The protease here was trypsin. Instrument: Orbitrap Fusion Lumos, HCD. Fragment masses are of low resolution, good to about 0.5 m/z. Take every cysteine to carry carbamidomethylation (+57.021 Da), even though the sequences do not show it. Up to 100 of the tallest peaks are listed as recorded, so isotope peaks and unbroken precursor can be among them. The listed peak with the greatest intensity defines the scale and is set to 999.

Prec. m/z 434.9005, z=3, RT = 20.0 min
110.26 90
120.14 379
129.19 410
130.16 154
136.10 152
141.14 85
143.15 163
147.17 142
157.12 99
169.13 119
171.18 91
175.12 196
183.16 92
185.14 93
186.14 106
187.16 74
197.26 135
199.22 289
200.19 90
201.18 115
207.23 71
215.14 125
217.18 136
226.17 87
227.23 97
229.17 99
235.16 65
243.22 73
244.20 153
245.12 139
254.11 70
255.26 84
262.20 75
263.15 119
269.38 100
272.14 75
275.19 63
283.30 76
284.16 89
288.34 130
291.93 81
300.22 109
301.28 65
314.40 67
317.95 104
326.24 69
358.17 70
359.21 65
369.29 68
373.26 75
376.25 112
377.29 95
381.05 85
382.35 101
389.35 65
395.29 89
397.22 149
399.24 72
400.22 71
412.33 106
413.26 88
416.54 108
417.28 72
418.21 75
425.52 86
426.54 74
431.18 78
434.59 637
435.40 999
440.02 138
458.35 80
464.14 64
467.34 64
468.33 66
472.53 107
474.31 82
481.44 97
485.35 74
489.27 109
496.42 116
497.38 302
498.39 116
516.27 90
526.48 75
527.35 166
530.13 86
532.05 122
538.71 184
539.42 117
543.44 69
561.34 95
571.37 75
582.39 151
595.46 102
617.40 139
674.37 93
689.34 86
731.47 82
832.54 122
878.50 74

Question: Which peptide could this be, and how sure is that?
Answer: LLDETNKLNDK [high]

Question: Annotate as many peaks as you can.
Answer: y1-H2O (129.19), y1 (147.17), a2 (199.22), b2 (227.23), y2 (262.20), y3 (376.25), y8++ (481.44), y4 (489.27), y9++ (538.71), y10++ (595.46), y5 (617.40), y6 (731.47), y7 (832.54)

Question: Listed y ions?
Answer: y1, y2, y3, y4, y5, y6, y7, y8, y9 and y10.

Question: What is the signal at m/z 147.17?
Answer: m/z 147.17 is assigned as y1, that is, the last residue (K), charge 1+.

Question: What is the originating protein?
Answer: Uncharacterized protein (A0A913XCH2), residues 2262 to 2272; number of other genes with the same peptide: 1.

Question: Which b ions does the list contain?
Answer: b2.